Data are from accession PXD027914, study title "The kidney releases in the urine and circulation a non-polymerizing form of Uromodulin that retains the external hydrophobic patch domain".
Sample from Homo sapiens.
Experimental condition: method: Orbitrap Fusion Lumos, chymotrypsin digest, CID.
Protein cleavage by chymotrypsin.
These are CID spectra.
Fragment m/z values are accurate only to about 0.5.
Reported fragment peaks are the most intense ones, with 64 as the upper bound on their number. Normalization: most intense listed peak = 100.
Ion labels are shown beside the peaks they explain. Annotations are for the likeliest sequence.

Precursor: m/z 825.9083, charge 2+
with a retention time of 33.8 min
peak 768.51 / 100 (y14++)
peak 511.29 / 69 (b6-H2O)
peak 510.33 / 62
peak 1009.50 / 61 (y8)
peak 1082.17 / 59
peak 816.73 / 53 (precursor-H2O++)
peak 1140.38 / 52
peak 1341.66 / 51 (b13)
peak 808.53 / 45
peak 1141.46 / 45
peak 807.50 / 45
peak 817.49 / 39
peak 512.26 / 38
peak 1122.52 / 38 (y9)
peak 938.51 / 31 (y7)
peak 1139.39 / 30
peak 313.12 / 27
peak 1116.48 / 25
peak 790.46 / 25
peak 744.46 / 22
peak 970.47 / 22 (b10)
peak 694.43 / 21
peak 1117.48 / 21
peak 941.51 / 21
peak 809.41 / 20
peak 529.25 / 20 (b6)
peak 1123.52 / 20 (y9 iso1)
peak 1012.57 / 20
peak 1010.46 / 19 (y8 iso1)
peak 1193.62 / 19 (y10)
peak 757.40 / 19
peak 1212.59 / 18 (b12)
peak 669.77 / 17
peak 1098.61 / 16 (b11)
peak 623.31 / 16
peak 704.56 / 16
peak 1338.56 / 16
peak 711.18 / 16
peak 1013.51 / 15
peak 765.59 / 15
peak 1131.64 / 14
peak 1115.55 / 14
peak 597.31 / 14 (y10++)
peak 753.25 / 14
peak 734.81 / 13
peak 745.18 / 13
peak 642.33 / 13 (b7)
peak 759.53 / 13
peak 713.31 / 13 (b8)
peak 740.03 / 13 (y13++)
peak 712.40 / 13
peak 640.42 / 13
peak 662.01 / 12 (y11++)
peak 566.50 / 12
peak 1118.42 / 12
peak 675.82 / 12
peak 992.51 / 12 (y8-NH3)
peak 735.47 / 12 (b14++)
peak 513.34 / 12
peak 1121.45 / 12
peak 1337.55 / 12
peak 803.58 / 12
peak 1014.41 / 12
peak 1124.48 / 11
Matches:
1. DGGVEAIATRQNEKY [0.99]
Modified residues: none
Elemental formula: C69H111N21O26
Calculated mass: 1649.8009 Da
Precursor error: +0.7 ppm
Explained intensity: 39%
Bond coverage: 12 of 14
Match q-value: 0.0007
Species: Homo sapiens
Observed mass: 1649.802 Da